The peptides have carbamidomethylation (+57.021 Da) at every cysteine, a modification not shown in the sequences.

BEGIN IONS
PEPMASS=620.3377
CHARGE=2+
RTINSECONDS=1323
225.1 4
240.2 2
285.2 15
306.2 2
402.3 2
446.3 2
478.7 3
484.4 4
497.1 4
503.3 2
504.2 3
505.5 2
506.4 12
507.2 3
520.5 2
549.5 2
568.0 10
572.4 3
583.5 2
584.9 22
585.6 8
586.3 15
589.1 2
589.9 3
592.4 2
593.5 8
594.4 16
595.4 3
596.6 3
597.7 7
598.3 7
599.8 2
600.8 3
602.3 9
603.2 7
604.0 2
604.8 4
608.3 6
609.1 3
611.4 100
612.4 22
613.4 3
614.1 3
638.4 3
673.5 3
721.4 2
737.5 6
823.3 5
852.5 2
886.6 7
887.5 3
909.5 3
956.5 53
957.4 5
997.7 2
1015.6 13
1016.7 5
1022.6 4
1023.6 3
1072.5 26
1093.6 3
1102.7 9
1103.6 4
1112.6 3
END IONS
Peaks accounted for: 225.1 is b2; 402.3 is y4; 572.4 is y6; 611.4 is p-H2O^2; 886.6 is y10; 887.5 is y10 13C; 909.5 is b10; 997.7 is y11-H2O; 1015.6 is y11; 1016.7 is y11 13C; 1022.6 is b11; 1023.6 is b11 13C; 1093.6 is b12; 1102.7 is y12; 1103.6 is y12 13C
Sequence: HSEGSGLGLAIAK
Posterior probability: 0.98
Mods: none
Molecular formula: C53H90N16O18
Monoisotopic mass: 1238.6619 Da
Precursor mass error: -0.8 ppm
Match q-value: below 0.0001
Order taken from the database: G4-L7, G8-L9

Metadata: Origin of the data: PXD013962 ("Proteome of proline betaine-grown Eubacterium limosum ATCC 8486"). Sample: Eubacterium limosum. The protease here was trypsin. Acquisition instrument: Orbitrap Fusion. Low-resolution MS/MS; allow 0.5 m/z on fragment masses.